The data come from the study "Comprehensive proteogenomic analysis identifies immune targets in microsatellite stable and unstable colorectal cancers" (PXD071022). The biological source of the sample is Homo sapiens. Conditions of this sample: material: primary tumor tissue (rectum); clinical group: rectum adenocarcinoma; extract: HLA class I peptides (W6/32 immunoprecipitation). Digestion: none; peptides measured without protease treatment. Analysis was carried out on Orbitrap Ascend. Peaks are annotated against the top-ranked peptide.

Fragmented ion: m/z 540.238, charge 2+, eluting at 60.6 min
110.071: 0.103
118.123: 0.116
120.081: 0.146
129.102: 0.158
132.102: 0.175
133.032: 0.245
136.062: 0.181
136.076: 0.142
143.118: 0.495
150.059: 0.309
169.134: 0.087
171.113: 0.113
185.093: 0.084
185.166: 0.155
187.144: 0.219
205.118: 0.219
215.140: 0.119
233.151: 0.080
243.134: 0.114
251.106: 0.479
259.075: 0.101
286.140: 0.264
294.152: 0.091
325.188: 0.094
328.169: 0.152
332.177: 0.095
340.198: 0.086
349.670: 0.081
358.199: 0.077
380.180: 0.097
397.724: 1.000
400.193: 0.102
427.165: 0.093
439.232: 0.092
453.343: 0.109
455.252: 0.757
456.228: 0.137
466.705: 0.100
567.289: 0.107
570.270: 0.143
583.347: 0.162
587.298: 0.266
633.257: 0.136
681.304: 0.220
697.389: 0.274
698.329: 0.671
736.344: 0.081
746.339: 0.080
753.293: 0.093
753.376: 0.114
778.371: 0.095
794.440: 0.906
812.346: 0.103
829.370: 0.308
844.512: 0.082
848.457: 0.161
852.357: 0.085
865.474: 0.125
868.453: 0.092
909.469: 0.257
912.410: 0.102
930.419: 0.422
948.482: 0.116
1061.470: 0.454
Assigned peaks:
- 150.059: y1
- 251.106: y2
- 328.169: b3
- 456.228: b4
- 570.270: b5
- 698.329: b6
- 829.370: b7
- 930.419: b8
- 681.304: b6-17
- 812.346: b7-17
- 912.410: b8-18
- 325.188: internal PVQ
- 439.232: internal PVQN
- 567.289: internal PVQNQ
Possible sequences:
1. MPVQNQMTM - very strong, 98%
Intensity explained: 26%; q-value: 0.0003; Species: Homo sapiens; Observed mass: 1078.461 Da; Order taken from the database: M1-V3
Likely interfering peptide: GLDPNKPPEL, charge 2, m/z 540.29; its peaks: y1 132.102, b2 171.113, b3 286.140, y3 358.199, y4 455.252, y5 583.347, y6 697.389, y7 794.440, y8 909.469, b9 948.482